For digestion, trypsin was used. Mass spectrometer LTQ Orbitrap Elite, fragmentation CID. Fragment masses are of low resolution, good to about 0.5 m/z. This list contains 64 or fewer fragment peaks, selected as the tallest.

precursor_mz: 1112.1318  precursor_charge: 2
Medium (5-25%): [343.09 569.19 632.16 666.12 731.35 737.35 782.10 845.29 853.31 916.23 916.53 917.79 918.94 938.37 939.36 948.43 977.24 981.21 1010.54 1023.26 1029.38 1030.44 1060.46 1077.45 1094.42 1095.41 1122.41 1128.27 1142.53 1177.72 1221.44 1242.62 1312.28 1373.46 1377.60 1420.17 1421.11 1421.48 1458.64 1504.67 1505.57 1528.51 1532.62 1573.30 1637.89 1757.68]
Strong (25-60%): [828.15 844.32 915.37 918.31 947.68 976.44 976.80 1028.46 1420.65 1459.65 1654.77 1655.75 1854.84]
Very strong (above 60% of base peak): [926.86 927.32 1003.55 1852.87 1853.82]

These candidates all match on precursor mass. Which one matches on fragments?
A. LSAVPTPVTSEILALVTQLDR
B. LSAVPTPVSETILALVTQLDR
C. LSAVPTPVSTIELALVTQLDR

B.

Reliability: very strong, 99%
What each peak is:
y5	632.16
y6	731.35
y7	844.32
y8	915.37
y9	1028.46
y11	1242.62
y13	1458.64
y15	1654.77
y17	1852.87
y17++	926.86
y18++	976.44
b6	569.19
b7	666.12
y9-H2O	1010.54
a4	343.09
a8	737.35
y7 M+1	845.29
y8 M+1	916.23
y9 M+1	1029.38
y15 M+1	1655.75
y17 M+1	1853.82